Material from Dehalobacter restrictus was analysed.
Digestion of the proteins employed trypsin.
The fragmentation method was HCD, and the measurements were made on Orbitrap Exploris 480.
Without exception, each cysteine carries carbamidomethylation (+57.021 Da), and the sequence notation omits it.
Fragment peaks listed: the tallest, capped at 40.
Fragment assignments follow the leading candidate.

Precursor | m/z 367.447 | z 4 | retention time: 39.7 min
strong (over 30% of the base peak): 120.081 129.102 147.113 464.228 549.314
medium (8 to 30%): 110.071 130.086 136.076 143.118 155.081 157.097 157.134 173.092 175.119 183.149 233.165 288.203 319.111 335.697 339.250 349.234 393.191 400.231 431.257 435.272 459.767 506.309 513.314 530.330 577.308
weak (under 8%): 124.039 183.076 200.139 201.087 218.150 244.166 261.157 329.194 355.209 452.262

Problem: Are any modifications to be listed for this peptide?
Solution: No.

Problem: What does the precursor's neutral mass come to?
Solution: In daltons, 1465.759, from (m/z − 1.00728) × 4.

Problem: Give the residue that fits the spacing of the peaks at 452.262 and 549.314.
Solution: For a gap of 97.052, the match is proline (P), with residue mass 97.053.

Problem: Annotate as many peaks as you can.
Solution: y1 147.113, y2 218.150, y3 355.209, y4 452.262, y5 549.314, b2 261.157, y1-H2O 129.102, y1-NH3 130.086, y2-H2O 200.139, a2 233.165, imm H 110.071, imm F 120.081

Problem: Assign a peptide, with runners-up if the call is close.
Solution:
1. FIEAEEAKPPHAK	almost certain

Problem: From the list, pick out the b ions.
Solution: b2.

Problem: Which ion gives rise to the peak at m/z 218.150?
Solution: Peak at m/z 218.150, assigned y2: the last 2 residues (AK), charge 1+.